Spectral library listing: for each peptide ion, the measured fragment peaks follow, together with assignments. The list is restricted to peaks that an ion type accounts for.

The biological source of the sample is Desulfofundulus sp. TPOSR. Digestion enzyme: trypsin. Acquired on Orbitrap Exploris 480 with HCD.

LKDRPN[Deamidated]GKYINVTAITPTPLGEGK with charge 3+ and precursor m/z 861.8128
129.102 23 y1-H2O+
136.077 8 imm. Y
186.124 10 y2-H2O+
204.135 24 y2+
214.121 8 int(NV)
390.200 15 y4+
397.208 7 int(TPTP)
513.316 9 b4+
528.287 10 b9-H2O++
537.292 14 b9++
593.837 18 b10++
600.336 57 y6+
650.859 18 b11++
651.357 19 b11++ iso1
700.390 47 b12++
700.893 61 b12++ iso1
725.392 34 b6+
750.913 29 b13++
751.418 36 b13++ iso1
777.423 13 b14-H2O++
777.920 29 b14-NH3++
786.434 41 b14++
786.934 61 b14++ iso1
798.439 100 y8+
834.467 8 b15-NH3++
842.976 26 b15++
843.481 46 b15++ iso1
893.502 18 b16++
899.492 67 y9+
1012.570 43 y10+
1083.604 41 y11+
1184.663 46 y12+
Confidence: probable

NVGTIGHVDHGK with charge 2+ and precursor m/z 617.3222
110.072 6 imm. H
129.103 42 y1-H2O+
147.113 6 y1+
186.124 100 a2+
195.089 4 int(GH)
204.135 12 y2+
214.119 38 b2+
258.145 3 int(VGT)
271.142 7 b3+
341.195 23 y3+
354.178 11 b4-H2O+
355.165 3 b4-NH3+
372.190 10 b4+
409.185 3 int(GHVD)
431.734 4 y8++
456.224 13 y4+
467.264 4 b5-H2O+
482.258 5 y9++
501.761 14 y10-H2O++
510.767 32 y10++
515.760 3 b10++
551.297 4 y11-H2O++
555.291 10 y5+
560.305 16 y11++
608.318 18 precursor-H2O++
692.352 12 y6+
731.358 5 y7-H2O+
749.371 48 y7+
862.459 27 y8+
875.434 3 b9-H2O+
893.449 11 b9+
963.501 9 y9+
1002.511 21 y10-H2O+
1020.526 86 y10+
1030.511 6 b10+
Confidence: secure

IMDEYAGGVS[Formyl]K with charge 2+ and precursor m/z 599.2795
102.056 6 imm. E
104.053 11 imm. M
129.103 36 y1-H2O+
136.076 13 imm. Y
147.114 6 y1+
217.138 85 a2+
245.079 7 int(DE)
245.133 12 b2+
247.075 6 int(MD)
262.141 10 y2+
360.161 10 b3+
376.120 7 int(MDE)
408.143 5 int(DEY)
418.233 7 y4+
475.251 27 y5+
546.289 30 y6+
691.340 8 y7-H2O+
709.355 36 y7+
838.399 22 y8+
953.424 100 y9+
1084.467 43 y10+
Confidence: probable

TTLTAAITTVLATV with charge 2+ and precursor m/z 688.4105
118.087 10 y1+
145.098 10 int(TA-CO)
173.093 24 int(TA)
175.107 22 a2+
185.092 23 b2-H2O+
187.146 10 int(TL-CO)
201.125 19 y2-H2O+
203.104 41 b2+
215.140 12 int(TL)
219.135 100 y2+
268.167 9 int(LTA-H2O)
272.163 23 y3-H2O+
284.163 9 int(TTV-H2O)
286.176 9 int(LTA)
290.174 9 y3+
298.178 40 b3-H2O+
302.171 7 int(TTV)
316.188 10 b3+
357.216 10 int(LTAA)
385.245 19 y4-H2O+
399.228 12 b4-H2O+
415.260 9 int(ITTV)
417.237 10 b4+
470.258 8 b5-H2O+
488.276 8 b5+
541.300 24 b6-H2O+
559.311 18 b6+
654.386 20 b7-H2O+
672.397 22 b7+
686.408 14 y7-H2O+
755.432 8 b8-H2O+
773.446 8 b8+
799.502 8 y8-H2O+
856.486 16 b9-H2O+
941.578 8 y10-H2O+
955.548 32 b10-H2O+
Confidence: secure